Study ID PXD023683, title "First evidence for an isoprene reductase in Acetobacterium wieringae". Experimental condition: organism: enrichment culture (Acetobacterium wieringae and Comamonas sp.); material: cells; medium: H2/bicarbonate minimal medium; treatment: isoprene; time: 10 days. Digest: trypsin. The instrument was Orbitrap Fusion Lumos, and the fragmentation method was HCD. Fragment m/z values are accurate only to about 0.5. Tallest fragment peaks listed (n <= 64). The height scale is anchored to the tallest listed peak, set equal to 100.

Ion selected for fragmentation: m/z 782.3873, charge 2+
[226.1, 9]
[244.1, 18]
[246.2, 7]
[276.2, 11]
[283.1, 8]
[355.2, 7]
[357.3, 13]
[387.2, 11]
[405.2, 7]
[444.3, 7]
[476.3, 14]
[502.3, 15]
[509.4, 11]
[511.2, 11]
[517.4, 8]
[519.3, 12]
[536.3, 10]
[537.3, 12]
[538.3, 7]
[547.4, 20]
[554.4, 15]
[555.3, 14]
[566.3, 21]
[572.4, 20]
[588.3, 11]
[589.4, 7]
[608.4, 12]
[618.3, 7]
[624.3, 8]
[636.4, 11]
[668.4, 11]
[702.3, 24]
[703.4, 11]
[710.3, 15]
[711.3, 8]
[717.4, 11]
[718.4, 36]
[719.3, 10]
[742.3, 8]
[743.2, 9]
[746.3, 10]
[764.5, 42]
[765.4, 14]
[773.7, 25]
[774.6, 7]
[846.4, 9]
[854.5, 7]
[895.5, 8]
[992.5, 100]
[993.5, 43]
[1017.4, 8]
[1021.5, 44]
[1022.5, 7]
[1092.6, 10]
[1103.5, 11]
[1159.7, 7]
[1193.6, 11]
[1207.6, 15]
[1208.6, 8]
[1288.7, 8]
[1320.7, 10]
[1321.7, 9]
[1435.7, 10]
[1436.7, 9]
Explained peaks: {"992.5": "y9", "993.5": "y9+i", "718.4": "y13²⁺", "773.7": "precursor-H2O²⁺", "572.4": "b5", "547.4": "y5", "244.1": "b2", "1207.6": "y11", "554.4": "b5-H2O", "710.3": "y6", "476.3": "y4", "357.3": "b3", "276.2": "y2", "1103.5": "y10-NH3", "387.2": "y3-H2O", "509.4": "b9²⁺", "1435.7": "y13", "1320.7": "y12", "226.1": "b2-H2O", "1321.7": "y12+i", "1436.7": "y13+i", "1288.7": "b12", "1208.6": "y11+i", "895.5": "y8", "1017.4": "b9", "711.3": "y6+i", "405.2": "y3", "854.5": "b8", "1159.7": "b11", "444.3": "b4"}
Best hit: KDLSQPGQYAAEEK
Estimated confidence: 99%
Modified residues: none
Precursor mass error: +1.5 ppm
Share of listed intensity explained: 54%
Cleavages seen: 11 of 13
Termini: one end was not made by the enzyme